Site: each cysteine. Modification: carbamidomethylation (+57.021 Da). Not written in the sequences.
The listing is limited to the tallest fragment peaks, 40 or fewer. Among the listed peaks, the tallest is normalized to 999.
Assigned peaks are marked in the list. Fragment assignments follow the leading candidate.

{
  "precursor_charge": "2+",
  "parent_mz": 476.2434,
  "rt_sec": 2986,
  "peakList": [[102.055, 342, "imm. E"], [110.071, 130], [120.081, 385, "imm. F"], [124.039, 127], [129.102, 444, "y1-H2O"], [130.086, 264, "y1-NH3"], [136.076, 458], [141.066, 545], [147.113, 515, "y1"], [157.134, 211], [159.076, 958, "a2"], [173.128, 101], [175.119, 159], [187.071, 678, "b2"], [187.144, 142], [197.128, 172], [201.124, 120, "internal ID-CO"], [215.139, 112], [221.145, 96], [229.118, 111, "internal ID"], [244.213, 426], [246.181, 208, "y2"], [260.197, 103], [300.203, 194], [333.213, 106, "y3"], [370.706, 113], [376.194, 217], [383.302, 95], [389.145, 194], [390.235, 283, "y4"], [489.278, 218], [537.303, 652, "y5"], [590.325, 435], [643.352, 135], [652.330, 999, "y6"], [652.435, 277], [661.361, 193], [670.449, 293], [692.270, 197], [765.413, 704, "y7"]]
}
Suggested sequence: GEIDFGSVK
Certainty: 99%
Modified residues: none | Elemental formula: C42H66N10O15 | Precursor mass error: +1.4 ppm | Bond coverage: 7 of 8 | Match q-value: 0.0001 | Measured neutral mass: 950.472 Da | Order not fixed by the main ion series: G1-E2

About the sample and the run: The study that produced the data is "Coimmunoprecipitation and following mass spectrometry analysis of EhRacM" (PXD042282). Source species: Entamoeba histolytica HM-1:IMSS. Experimental condition: strain: HM-1:IMSS; material: trophozoites; genotype: HA-EhRacM overexpression; treatment: DSP crosslinking; medium: BIS medium; extract: anti-HA co-immunoprecipitation eluate. The protease here was trypsin. For these measurements the instrument was Orbitrap Fusion Lumos.